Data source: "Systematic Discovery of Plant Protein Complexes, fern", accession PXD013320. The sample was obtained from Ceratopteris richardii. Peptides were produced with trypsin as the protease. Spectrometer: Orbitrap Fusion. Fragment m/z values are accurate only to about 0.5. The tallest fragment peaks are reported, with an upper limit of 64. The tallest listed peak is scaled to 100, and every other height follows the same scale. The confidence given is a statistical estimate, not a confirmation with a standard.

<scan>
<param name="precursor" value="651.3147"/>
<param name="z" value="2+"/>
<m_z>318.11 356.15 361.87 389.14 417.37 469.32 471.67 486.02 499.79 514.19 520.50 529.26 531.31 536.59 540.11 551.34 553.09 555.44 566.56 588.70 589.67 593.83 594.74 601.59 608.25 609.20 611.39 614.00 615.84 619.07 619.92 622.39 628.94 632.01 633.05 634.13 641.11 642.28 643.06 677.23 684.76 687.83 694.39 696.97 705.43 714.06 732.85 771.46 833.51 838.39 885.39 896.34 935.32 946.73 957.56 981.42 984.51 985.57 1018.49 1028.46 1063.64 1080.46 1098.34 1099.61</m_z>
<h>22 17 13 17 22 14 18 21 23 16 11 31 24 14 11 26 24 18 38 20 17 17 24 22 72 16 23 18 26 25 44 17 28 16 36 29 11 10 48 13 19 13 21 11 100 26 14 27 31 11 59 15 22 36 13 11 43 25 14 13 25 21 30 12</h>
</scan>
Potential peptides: {"VAM[Oxidation]VNYGPSYGK": "99%"}
Mods: oxidation on M3
Chemical formula: C58H88N14O18S
Theoretical neutral mass: 1300.6122 Da
Order not fixed by the main ion series: V1-A2, P8-K12
Peaks accounted for: 551.34 [y5], 608.25 [y6 +G], 771.46 [y7 +Y], 885.39 [y8 +N], 984.51 [y9 +V], 566.56 [y10^2+ +M[Oxidation]], 318.11 [b3 +VAM[Oxidation]], 417.37 [b4 +V], 531.31 [b5 +N], 694.39 [b6 +Y], 514.19 [b5-NH3], 1080.46 [b10-H2O], 609.20 [y6 isotope], 985.57 [y9 isotope]